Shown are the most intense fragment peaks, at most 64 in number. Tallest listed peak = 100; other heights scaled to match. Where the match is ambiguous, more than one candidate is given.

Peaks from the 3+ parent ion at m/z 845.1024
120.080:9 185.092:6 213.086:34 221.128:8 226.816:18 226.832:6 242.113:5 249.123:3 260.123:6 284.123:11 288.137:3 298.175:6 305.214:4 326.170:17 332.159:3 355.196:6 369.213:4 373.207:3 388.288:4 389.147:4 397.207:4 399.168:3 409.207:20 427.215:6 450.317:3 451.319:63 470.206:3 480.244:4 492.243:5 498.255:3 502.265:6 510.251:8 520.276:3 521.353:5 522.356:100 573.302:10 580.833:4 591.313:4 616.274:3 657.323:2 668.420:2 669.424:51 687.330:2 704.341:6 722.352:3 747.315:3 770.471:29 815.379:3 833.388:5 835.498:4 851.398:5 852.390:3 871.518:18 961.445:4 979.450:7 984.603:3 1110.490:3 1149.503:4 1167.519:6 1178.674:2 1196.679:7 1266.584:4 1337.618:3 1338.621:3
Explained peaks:
451.319: y1
522.356: y2
669.424: y3
770.471: y4
871.518: y5
984.603: y6
1196.679: y8
260.123: b3
373.207: b4
520.276: b5
591.313: b6
722.352: b7
851.398: b8
979.450: b9
1110.490: b10
1167.519: b11
1266.584: b12
1337.618: b13
1178.674: y8-H2O
242.113: b3-H2O
355.196: b4-H2O
502.265: b5-H2O
573.302: b6-H2O
704.341: b7-H2O
833.388: b8-H2O
961.445: b9-H2O
1149.503: b11-H2O
185.092: internal-PD-CO
213.086: internal-PD
221.128: internal-TF-CO
249.123: internal-TF
284.123: internal-APD
288.137: internal-MGV
326.170: internal-PDL
389.147: internal-MEQ
397.207: internal-APDL
427.215: internal-PDLT
120.080: F immonium
305.214: cleaved tag
1338.621: b13 13C
Rank 1: TGTLFAMEQMGVAPDLTTFAK(tmtpro) - 99%
Mods: a TMTpro tag on K21
Chemical formula: C107[13C]7H182N24[15N]2O34S2
Theoretical neutral mass: 2532.2929 Da
Intensity explained: 80%
Cleavages seen: 17 of 20
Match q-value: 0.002
Order taken from the database: T1-T3, P14-D15

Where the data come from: Proteolytic enzyme: trypsin. Measured on Orbitrap Fusion Lumos.